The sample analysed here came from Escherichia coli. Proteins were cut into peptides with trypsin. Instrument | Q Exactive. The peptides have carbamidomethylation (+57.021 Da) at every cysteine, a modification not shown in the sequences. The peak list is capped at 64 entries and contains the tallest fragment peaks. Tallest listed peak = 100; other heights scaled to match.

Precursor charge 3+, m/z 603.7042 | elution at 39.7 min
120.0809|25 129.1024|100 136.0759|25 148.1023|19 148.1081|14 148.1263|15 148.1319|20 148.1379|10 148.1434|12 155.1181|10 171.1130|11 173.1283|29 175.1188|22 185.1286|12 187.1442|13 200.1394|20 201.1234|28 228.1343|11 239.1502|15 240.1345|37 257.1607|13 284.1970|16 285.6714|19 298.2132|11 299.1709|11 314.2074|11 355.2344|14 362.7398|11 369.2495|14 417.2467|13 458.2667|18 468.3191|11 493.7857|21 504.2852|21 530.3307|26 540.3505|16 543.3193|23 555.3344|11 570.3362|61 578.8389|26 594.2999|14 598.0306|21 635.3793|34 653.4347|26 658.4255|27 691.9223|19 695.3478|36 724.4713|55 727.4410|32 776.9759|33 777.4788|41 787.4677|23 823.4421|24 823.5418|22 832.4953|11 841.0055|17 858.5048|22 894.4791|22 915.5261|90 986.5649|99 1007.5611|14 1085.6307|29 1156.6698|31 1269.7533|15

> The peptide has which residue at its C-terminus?
R, that is, arginine.

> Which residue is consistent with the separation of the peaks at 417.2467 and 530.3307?
The two peaks differ by 113.0840; this matches leucine or isoleucine (L/I), residue mass 113.0841.

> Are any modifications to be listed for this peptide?
The answer is no.

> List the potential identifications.
#1 KQVAILAVAGAEKIIER	confident

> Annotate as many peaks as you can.
m/z 120.0809: b2-H2O++
m/z 171.1130: internal VA
m/z 175.1188: y1
m/z 185.1286: internal AI
m/z 200.1394: internal QV-CO
m/z 228.1343: internal QV
m/z 239.1502: b2-H2O
m/z 240.1345: b2-NH3
m/z 257.1607: b2
m/z 284.1970: internal VAI
m/z 298.2132: internal AIL
m/z 299.1709: internal QVA
m/z 355.2344: internal LAVA
m/z 362.7398: b7++
m/z 369.2495: internal AILA
m/z 417.2467: y3
m/z 458.2667: y8++
m/z 493.7857: y9++
m/z 530.3307: y4
m/z 540.3505: b5
m/z 543.3193: y10++
m/z 578.8389: y11++
m/z 598.0306: precursor-NH3+++
m/z 635.3793: y12++
m/z 653.4347: b6
m/z 658.4255: y5
m/z 691.9223: y13++
m/z 724.4713: b7
m/z 727.4410: y14++
m/z 776.9759: y15++
m/z 777.4788: y15++ 13C
m/z 787.4677: y6
m/z 823.5418: b8
m/z 832.4953: y16-NH3++
m/z 841.0055: y16++
m/z 858.5048: y7
m/z 915.5261: y8
m/z 986.5649: y9
m/z 1085.6307: y10
m/z 1156.6698: y11
m/z 1269.7533: y12

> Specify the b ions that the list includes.
b2, b5, b6, b7 and b8.

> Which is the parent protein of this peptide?
ATP synthase subunit b (atpF, P0ABA2), residues 122 to 138.

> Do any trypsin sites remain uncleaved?
2 missed: after K1 and K13.

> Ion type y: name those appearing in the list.
y1, y3, y4, y5, y6, y7, y8, y9, y10, y11, y12, y13, y14, y15 and y16.